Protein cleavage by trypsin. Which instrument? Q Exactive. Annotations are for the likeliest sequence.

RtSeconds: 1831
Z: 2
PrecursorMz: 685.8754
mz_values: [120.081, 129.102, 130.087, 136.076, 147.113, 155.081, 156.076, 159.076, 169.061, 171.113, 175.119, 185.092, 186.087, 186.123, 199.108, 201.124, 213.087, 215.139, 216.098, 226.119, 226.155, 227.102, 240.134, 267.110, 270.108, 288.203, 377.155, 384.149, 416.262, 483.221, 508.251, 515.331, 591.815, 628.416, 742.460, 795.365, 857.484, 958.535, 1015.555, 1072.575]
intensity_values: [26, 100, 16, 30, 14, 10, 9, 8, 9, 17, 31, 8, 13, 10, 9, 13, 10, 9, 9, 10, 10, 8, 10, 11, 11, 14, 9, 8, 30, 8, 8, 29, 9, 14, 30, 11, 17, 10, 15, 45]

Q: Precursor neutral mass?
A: 1369.736 Da, obtained as 2 × (m/z − 1.00728).

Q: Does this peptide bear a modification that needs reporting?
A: No, nothing to report.

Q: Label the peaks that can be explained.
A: y10 (1072.575), y1 (175.119), y6 (742.460), y3 (416.262), y4 (515.331), b2 (171.113), y7 (857.484), y9 (1015.555), y2 (288.203), y5 (628.416), y8 (958.535), internal GGT (216.098), y11-H2O²⁺ (591.815)

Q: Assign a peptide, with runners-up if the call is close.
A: {"LGQGGTDNLVQLR": 0.99}

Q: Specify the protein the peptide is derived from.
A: Twinfilin (AA0117_g2333, A0A4Q4NR51, Alternaria alternata), residues 194 to 206.

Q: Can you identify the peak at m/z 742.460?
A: The ion at m/z 742.460 is y6, corresponding to the last 6 residues (NLVQLR), charge 1+.